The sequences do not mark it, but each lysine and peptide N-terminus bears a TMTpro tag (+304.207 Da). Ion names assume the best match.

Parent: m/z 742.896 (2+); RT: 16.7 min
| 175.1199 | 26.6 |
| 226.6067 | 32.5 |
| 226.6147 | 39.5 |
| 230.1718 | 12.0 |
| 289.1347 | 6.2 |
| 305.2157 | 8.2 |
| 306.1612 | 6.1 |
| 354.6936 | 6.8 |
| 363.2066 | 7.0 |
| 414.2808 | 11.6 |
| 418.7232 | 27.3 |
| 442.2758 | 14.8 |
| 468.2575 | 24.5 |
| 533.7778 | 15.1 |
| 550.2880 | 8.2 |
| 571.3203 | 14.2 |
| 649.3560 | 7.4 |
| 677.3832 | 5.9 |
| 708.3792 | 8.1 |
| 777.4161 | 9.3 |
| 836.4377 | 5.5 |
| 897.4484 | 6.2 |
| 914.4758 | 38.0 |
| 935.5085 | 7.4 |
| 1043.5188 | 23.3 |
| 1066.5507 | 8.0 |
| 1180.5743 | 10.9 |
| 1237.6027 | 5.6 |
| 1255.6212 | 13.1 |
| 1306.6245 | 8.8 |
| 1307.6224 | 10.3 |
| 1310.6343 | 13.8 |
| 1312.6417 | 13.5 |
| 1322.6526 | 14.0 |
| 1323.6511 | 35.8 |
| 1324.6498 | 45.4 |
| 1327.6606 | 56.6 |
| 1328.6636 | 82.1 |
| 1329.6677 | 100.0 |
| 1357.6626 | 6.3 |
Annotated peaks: 175.1199 (y_1), 289.1347 (y_2-NH3), 305.2157 (intact tag), 306.1612 (y_2), 414.2808 (a_1), 418.7232 (b_4^2), 442.2758 (b_1), 468.2575 (b_5^2), 533.7778 (b_6^2), 550.2880 (y_4), 571.3203 (b_2), 649.3560 (y_5), 708.3792 (b_3), 777.4161 (y_6), 836.4377 (b_4), 897.4484 (y_7-NH3), 914.4758 (y_7), 935.5085 (b_5), 1043.5188 (y_8), 1066.5507 (b_6)
Proposed peptide: HEHQVMLMR - 0.99
Mods: only the fixed ones
Calculated mass: 1483.7713 Da
Intensity explained: 35%
Bonds covered: 8 of 8
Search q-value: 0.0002
Species: Mus musculus
Order not fixed by the main ion series: none

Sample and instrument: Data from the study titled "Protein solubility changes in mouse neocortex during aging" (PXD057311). Species: Mus musculus. Sample conditions: run type: fraction series; material: neocortex; fraction: basic pH fraction 64. Protein cleavage by trypsin. Setup: Orbitrap Exploris 480, HCD.